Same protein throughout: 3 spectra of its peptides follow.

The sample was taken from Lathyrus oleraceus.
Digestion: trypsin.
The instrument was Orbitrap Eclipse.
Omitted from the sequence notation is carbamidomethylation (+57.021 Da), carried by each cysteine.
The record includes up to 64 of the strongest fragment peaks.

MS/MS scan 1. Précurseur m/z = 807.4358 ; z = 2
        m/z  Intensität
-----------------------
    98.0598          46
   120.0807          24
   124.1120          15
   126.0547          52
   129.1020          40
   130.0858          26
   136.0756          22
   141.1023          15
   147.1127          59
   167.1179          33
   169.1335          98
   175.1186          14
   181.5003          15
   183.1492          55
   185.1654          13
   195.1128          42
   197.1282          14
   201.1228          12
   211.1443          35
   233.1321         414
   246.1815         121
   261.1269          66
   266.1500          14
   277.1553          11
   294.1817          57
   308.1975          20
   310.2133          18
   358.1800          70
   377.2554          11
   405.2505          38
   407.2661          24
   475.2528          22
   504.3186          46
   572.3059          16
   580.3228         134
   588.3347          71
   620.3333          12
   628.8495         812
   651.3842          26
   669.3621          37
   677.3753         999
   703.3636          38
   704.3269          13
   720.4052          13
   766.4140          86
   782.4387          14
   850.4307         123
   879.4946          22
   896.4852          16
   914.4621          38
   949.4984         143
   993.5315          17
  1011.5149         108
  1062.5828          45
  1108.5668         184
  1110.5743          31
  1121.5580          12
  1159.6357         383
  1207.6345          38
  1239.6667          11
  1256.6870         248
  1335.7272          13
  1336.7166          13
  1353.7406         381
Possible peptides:
  M(+15.99)LPPPIVFDLNDVK (confidence 0.99)
Peak labels:
immonium F 120.0807
y1-H2O 129.1020
y1-NH3 130.0858
y1 147.1127
internal-PP-CO 167.1179
internal-LP-CO 183.1492
internal-PP 195.1128
b2-CH4SO 197.1282
internal-LP 211.1443
a2 233.1321
y2 246.1815
b2 261.1269
b3-CH4SO 294.1817
internal-LPP 308.1975
internal-PIV 310.2133
b3 358.1800
internal-LPPP 405.2505
internal-PPIV 407.2661
y4 475.2528
internal-PPPIV 504.3186
internal-PIVFD 572.3059
y10²⁺ 580.3228
y5 588.3347
y11-NH3²⁺ 620.3333
y11²⁺ 628.8495
internal-PPPIVF 651.3842
internal-PPIVFD 669.3621
y12²⁺ 677.3753
y6 703.3636
y7 850.4307
y8 949.4984
y9 1062.5828
y10 1159.6357
y11-NH3 1239.6667
y11 1256.6870
y12-H2O 1335.7272
y12-NH3 1336.7166
y12 1353.7406

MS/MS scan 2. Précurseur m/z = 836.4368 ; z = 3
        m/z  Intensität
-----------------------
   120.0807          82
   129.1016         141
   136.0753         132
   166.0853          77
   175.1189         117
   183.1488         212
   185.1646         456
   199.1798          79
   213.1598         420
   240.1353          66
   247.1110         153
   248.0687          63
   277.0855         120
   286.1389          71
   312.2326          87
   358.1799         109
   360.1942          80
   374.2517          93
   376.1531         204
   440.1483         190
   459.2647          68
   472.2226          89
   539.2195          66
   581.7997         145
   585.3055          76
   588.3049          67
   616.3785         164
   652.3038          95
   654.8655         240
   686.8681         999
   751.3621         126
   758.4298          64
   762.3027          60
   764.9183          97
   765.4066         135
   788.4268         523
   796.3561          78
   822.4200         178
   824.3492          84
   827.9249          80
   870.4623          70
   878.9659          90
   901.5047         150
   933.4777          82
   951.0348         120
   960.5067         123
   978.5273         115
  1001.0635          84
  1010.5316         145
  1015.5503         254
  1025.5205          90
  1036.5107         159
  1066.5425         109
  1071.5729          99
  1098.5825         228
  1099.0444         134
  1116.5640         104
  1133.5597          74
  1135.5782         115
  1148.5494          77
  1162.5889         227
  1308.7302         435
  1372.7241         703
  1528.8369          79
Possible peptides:
  VLVM(+15.99)EYIDGVPIM(+15.99)NLGDEIAKR (confidence 0.99)
Peak labels:
immonium Y 136.0753
y1 175.1189
a2 185.1646
b2 213.1598
internal-VM(+15.99) 247.1110
internal-M(+15.99)E 277.0855
internal-IDG 286.1389
b3 312.2326
internal-PIM(+15.99) 358.1799
internal-LVM(+15.99) 360.1942
y3 374.2517
internal-VM(+15.99)E 376.1531
internal-M(+15.99)EY 440.1483
b4 459.2647
internal-PIM(+15.99)N 472.2226
internal-VM(+15.99)EY 539.2195
y10²⁺ 581.7997
internal-PIM(+15.99)NL 585.3055
b5 588.3049
y5 616.3785
y12-CH4SO²⁺ 654.8655
y12²⁺ 686.8681
b6 751.3621
y14²⁺ 764.9183
y7 788.4268
y15²⁺ 822.4200
y16-NH3²⁺ 870.4623
y16²⁺ 878.9659
y8 901.5047
y17²⁺ 960.5067
y9 1015.5503
b9 1036.5107
b10-CH4SO 1071.5729
b10 1135.5782
y10 1162.5889
y12-CH4SO 1308.7302
y12 1372.7241
y14 1528.8369

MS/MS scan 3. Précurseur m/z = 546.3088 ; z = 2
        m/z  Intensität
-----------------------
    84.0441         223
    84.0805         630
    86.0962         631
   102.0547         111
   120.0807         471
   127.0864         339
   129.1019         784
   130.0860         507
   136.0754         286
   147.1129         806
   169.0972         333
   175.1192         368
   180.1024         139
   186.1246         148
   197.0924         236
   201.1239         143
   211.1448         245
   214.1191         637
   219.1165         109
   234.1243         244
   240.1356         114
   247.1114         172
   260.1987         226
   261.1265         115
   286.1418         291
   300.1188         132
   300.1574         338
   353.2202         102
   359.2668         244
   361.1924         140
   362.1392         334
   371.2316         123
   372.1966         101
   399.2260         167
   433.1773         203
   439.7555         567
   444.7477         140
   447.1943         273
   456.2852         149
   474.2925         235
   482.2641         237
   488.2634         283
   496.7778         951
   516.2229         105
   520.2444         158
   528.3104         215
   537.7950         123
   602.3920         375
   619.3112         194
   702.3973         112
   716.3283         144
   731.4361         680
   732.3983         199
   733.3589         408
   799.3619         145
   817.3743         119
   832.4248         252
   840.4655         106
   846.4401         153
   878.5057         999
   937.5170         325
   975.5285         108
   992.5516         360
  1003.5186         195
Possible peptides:
  VNFEKDVLK (confidence 0.99)
Peak labels:
immonium E-H2O 84.0441
immonium K-NH3 84.0805
immonium L/I 86.0962
immonium E 102.0547
immonium F 120.0807
y1-H2O 129.1019
y1-NH3 130.0860
y1 147.1129
a2 186.1246
b2-NH3 197.0924
b2 214.1191
y2 260.1987
y3 359.2668
b3 361.1924
y7²⁺ 439.7555
y4-H2O 456.2852
y4 474.2925
y8-NH3²⁺ 488.2634
y8²⁺ 496.7778
internal-FEKD 520.2444
precursor-NH3²⁺ 537.7950
y5 602.3920
b6-NH3 716.3283
y6 731.4361
b6 733.3589
b7 832.4248
y7 878.5057
y8-NH3 975.5285
y8 992.5516

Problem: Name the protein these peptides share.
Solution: Protein kinase domain-containing protein (KIW84_041996, A0A9D4XA35, Pisum sativum).

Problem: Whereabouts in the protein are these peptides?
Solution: MLPPPIVFDLNDVK (1-14), VNFEKDVLK (48-56), VLVMEYIDGVPIMNLGDEIAKR (253-274).

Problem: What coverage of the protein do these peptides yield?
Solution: 9% of the sequence (45 out of 484 residues).